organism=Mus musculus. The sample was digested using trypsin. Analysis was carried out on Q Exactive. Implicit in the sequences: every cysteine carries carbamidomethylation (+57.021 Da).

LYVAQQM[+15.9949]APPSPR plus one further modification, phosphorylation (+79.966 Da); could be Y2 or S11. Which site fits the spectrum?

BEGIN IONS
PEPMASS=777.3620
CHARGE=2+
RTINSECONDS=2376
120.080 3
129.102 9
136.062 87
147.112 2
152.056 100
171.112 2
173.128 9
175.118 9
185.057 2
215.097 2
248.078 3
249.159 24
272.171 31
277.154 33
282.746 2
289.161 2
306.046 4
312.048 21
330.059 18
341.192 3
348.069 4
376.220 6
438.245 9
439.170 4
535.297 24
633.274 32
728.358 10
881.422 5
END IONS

On the basis of b(2) at 277.154, b(3) at 376.220 and y(5) at 633.274, the site that fits is S11, not Y2. Assigned site S11: LYVAQQM[+15.9949]APPS[+79.9663]PR.

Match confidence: confident
Explained peaks: 175.118: y(1) | 249.159: a(2) | 272.171: y(2) | 277.154: b(2) | 341.192: y(3)-H3PO4 | 376.220: b(3) | 438.245: y(4)-H3PO4 | 439.170: y(3) | 535.297: y(5)-H3PO4 | 633.274: y(5) | 881.422: y(8)-H3PO4